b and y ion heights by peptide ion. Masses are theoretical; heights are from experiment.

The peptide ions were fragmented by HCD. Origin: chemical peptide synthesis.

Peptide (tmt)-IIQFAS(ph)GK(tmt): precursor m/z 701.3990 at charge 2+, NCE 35
343.254 (rel. 100) "b1"
376.276 (rel. 35) "y1"
433.297 (rel. 36) "y2"
456.338 (rel. 46) "b2"
584.397 (rel. 36) "b3"
731.465 (rel. 15) "b4"
802.502 (rel. 11) "b5"

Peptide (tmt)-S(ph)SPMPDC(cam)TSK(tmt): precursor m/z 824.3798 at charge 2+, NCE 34
376.276 (rel. 30) "y1"
397.169 (rel. 34) "b1"
463.308 (rel. 30) "y2"
468.737 (rel. 17) "y6(2+)"
484.201 (rel. 8) "b2"
534.257 (rel. 2) "y7(2+)"
564.355 (rel. 16) "y3"
581.253 (rel. 2) "b3"
582.783 (rel. 4) "y8(2+)"
712.294 (rel. 15) "b4"
724.386 (rel. 66) "y4"
839.413 (rel. 8) "y5"
924.374 (rel. 9) "b6"
936.466 (rel. 100) "y6"
1067.506 (rel. 8) "y7"
1164.559 (rel. 43) "y8"
1251.591 (rel. 21) "y9"

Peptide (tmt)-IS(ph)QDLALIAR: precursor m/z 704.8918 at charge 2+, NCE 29
175.119 (rel. 100) "y1"
246.156 (rel. 43) "y2"
343.254 (rel. 88) "b1"
359.240 (rel. 27) "y3"
472.324 (rel. 29) "y4"
510.253 (rel. 42) "b2"
543.361 (rel. 25) "y5"
753.338 (rel. 69) "b4"
866.422 (rel. 21) "b5"
899.531 (rel. 75) "y8"
937.459 (rel. 29) "b6"
1066.529 (rel. 12) "y9"
1163.627 (rel. 15) "b8"
1234.665 (rel. 18) "b9"

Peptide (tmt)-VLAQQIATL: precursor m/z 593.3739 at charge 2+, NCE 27
132.102 (rel. 3) "y1"
233.150 (rel. 51) "y2"
304.187 (rel. 8) "y3"
329.239 (rel. 3) "b1"
417.271 (rel. 2) "y4"
513.360 (rel. 18) "b3"
641.418 (rel. 25) "b4"
769.477 (rel. 100) "b5"
882.561 (rel. 42) "b6"
953.598 (rel. 38) "b7"
1054.646 (rel. 1) "b8"

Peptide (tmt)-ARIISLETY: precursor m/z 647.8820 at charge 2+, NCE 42
182.081 (rel. 100) "y1"
283.129 (rel. 47) "y2"
301.207 (rel. 13) "b1"
342.242 (rel. 15) "b4(2+)"
385.758 (rel. 80) "b5(2+)"
442.300 (rel. 35) "b6(2+)"
457.308 (rel. 30) "b2"
506.821 (rel. 86) "b7(2+)"
557.345 (rel. 12) "b8(2+)"
570.393 (rel. 10) "b3"
683.477 (rel. 10) "b4"
770.509 (rel. 33) "b5"
883.593 (rel. 16) "b6"
1012.635 (rel. 21) "b7"

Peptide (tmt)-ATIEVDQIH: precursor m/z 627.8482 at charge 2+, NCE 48
156.077 (rel. 100) "y1"
269.161 (rel. 4) "y2"
301.207 (rel. 40) "b1"
402.255 (rel. 49) "b2"
515.339 (rel. 34) "b3"
644.382 (rel. 67) "b4"
743.450 (rel. 6) "b5"
858.477 (rel. 24) "b6"

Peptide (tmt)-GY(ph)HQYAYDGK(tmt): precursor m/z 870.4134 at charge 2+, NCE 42
287.192 (rel. 30) "b1"
376.276 (rel. 18) "y1"
433.297 (rel. 100) "y2"
530.221 (rel. 37) "b2"
548.324 (rel. 17) "y3"
667.280 (rel. 34) "b3"
711.387 (rel. 18) "y4"
782.425 (rel. 23) "y5"
795.339 (rel. 39) "b4"
945.488 (rel. 21) "y6"
958.402 (rel. 18) "b5"
1029.439 (rel. 10) "b6"
1073.547 (rel. 6) "y7"
1192.503 (rel. 3) "b7"
1307.530 (rel. 10) "b8"

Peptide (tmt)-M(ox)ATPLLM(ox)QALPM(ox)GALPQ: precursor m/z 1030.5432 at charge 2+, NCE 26
147.076 (rel. 6) "y1"
244.129 (rel. 100) "y2"
357.213 (rel. 13) "y3"
448.243 (rel. 1) "b2"
485.272 (rel. 1) "y5"
549.290 (rel. 10) "b3"
729.360 (rel. 43) "y7"
759.427 (rel. 5) "b5"
842.444 (rel. 3) "y8"
872.511 (rel. 6) "b6"
1019.547 (rel. 5) "b7"
1147.605 (rel. 3) "b8"
1218.642 (rel. 12) "b9"
1331.726 (rel. 85) "b10"
1511.796 (rel. 1) "y14"
1575.815 (rel. 2) "b12"
1703.873 (rel. 3) "b14"
1816.957 (rel. 8) "b15"

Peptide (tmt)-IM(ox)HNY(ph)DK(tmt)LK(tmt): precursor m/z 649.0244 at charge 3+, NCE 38
343.254 (rel. 44) "b1"
371.199 (rel. 2) "b4(2+)"
376.276 (rel. 32) "y1"
423.812 (rel. 100) "y3(2+)"
481.326 (rel. 4) "y4(2+)"
489.360 (rel. 12) "y2"
490.290 (rel. 9) "b2"
602.841 (rel. 6) "y5(2+)"
659.862 (rel. 20) "y6(2+)"
728.392 (rel. 20) "y7(2+)"
741.392 (rel. 2) "b4"
785.399 (rel. 3) "b8(2+)"
801.909 (rel. 4) "y8(2+)"
961.645 (rel. 2) "y4"
1099.448 (rel. 3) "b6"

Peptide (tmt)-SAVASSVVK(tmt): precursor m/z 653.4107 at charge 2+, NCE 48
317.202 (rel. 70) "b1"
376.276 (rel. 58) "y1"
388.239 (rel. 100) "b2"
475.344 (rel. 27) "y2"
487.308 (rel. 54) "b3"
558.345 (rel. 32) "b4"
574.413 (rel. 6) "y3"
645.377 (rel. 21) "b5"
661.445 (rel. 6) "y4"
732.409 (rel. 19) "b6"
748.477 (rel. 6) "y5"
819.514 (rel. 6) "y6"
831.477 (rel. 5) "b7"
918.582 (rel. 2) "y7"
930.546 (rel. 1) "b8"
989.619 (rel. 1) "y8"

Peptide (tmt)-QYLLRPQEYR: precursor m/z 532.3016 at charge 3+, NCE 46
175.119 (rel. 95) "y1"
338.182 (rel. 67) "y2"
346.672 (rel. 4) "y5(2+)"
358.229 (rel. 100) "b1"
452.284 (rel. 4) "b5(2+)"
467.225 (rel. 7) "y3"
481.264 (rel. 2) "y7(2+)"
500.811 (rel. 4) "b6(2+)"
521.292 (rel. 98) "b2"
564.840 (rel. 3) "b7(2+)"
595.283 (rel. 11) "y4"
619.338 (rel. 3) "y9(2+)"
634.376 (rel. 42) "b3"
692.336 (rel. 58) "y5"
747.460 (rel. 13) "b4"
1074.605 (rel. 8) "y8"